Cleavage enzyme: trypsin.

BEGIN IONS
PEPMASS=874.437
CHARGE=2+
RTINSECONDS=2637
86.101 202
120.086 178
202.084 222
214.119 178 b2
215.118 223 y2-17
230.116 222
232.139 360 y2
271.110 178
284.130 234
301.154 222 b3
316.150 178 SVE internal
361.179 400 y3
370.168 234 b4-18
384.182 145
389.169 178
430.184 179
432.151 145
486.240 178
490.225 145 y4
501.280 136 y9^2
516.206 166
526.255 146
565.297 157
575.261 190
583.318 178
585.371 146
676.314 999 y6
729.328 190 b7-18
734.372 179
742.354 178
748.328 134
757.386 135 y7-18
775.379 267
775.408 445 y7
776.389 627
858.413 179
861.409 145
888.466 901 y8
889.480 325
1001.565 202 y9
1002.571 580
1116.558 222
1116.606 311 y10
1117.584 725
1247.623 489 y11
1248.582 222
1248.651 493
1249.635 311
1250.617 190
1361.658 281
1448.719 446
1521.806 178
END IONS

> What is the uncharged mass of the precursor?
The neutral mass is 1746.859 Da, from (m/z − 1.00728) × 2.

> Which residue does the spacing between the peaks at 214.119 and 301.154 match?
The gap equals 87.035 and corresponds to serine (S), which has a residue mass of 87.032.

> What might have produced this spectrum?
VNSSLMDLLVSVEEGR
Estimated confidence: secure

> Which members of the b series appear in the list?
b2 and b3.

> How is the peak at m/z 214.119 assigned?
The peak at m/z 214.119 comes from b2, that is, the first 2 residues (VN), charge 1+.